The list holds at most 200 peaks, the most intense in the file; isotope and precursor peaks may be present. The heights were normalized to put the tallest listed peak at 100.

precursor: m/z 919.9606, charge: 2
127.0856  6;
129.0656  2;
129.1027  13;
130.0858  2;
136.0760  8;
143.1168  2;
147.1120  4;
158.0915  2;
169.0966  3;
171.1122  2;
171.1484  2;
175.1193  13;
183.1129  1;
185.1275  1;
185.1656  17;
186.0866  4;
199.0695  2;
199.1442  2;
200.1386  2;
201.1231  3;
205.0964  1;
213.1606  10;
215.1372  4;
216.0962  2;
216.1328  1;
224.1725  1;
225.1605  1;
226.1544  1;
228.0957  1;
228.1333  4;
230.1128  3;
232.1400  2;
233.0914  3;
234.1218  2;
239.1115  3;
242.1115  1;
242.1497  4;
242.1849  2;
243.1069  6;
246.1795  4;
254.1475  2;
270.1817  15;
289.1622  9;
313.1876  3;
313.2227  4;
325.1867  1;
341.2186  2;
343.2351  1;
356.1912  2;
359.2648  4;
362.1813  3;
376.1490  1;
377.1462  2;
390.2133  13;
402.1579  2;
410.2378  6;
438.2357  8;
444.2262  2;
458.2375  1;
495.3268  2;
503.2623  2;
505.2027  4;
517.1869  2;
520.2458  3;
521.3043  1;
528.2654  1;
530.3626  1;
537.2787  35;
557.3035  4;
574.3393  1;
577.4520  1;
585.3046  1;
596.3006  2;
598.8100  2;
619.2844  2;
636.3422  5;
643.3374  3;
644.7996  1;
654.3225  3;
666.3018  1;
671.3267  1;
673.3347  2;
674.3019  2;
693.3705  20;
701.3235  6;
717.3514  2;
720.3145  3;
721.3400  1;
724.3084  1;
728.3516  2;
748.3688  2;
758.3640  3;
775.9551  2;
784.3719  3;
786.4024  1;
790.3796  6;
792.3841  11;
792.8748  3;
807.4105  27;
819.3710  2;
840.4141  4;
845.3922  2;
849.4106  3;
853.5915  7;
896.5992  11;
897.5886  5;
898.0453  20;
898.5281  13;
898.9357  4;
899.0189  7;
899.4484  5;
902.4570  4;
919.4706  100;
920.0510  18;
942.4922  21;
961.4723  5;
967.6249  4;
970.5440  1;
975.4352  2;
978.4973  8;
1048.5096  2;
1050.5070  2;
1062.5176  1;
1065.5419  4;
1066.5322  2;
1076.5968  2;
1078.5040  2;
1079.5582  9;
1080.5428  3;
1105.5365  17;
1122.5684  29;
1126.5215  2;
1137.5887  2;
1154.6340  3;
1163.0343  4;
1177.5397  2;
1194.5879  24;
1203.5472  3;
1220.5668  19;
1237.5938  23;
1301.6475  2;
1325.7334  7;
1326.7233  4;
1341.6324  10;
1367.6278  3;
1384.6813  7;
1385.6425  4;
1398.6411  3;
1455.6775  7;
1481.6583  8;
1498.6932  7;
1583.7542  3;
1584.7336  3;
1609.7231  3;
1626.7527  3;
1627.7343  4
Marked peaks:
GA internal	129.0656
LG-CO internal	143.1168
y(1)-NH3	158.0915
LG internal	171.1122
y(1)	175.1193
a(2)	185.1656
AN internal	186.0866
b(2)	213.1606
TN internal	216.0962
LGA internal	242.1497
a(3)	242.1849
GAN internal	243.1069
b(3)	270.1817
y(2)	289.1622
a(4)	313.2227
b(4)	341.2186
LGAN internal	356.1912
NFD internal	377.1462
y(3)	390.2133
b(5)-NH3	438.2357
y(4)-NH3	520.2458
y(4)	537.2787
b(6)-NH3	585.3046
y(5)	636.3422
y(6)	693.3705
b(7)	717.3514
y(7)-NH3	790.3796
y(7)	807.4105
y(8)-NH3	961.4723
y(8)	978.4973
y(9)-NH3	1048.5096
y(9)	1065.5419
y(9) isotope	1066.5322
y(10)-NH3	1105.5365
y(10)	1122.5684
y(11)-NH3	1220.5668
y(11)	1237.5938
y(12)-NH3	1367.6278
y(12)	1384.6813
y(13)-NH3	1481.6583
y(13)	1498.6932
y(15)-NH3	1609.7231
y(15)	1626.7527
y(15) isotope	1627.7343
Peptide call: VLGANFDGSK[+43.0058]NGVFTNR, very likely
Modifications: carbamylation on K10; Calculated monoisotopic mass: 1837.9071 Da; Mass error: -0.3 ppm; Backbone bonds with an ion: 15 of 16; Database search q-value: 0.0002

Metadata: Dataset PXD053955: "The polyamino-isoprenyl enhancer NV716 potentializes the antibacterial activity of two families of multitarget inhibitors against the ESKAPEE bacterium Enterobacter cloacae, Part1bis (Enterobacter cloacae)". The sample was obtained from Enterobacter cloacae. Sample conditions: strain: ATCC 23355; material: cell lysate; extract: streptavidin enrichment of click-labelled proteins. Enzymatic digestion was performed using trypsin. Spectra were acquired on Q Exactive Plus. Fragments with a clear isotope pattern were recalculated as singly charged ions.